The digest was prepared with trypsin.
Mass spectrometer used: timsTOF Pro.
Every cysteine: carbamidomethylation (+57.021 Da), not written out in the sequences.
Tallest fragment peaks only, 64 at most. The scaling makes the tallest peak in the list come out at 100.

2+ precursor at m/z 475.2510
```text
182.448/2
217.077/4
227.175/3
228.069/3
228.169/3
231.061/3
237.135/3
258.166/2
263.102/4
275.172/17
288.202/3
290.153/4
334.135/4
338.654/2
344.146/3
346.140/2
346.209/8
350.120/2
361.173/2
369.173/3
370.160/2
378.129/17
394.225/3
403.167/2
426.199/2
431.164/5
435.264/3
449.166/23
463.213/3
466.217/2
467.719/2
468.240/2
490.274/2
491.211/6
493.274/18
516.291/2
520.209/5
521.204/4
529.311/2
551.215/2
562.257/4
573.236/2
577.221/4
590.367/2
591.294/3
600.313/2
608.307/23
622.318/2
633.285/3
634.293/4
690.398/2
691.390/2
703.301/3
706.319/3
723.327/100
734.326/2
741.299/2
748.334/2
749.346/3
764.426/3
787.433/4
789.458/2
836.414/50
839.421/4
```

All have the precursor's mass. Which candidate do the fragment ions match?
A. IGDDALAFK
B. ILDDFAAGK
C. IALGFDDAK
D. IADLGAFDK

Selected: B, ILDDFAAGK. b and y ions that find a matching peak: 2 for A, 7 for B, 1 for C and 1 for D.

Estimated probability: 0.99
Annotation: y7 at 723.327; y8 at 836.414; y6 at 608.307; DDFA internal at 449.166; y5 at 493.274; DDF internal at 378.129; y3 at 275.172; y4 at 346.209; LDDF internal at 491.211; DF internal at 263.102; DD internal at 231.061; LDD internal at 344.146; b2 at 227.175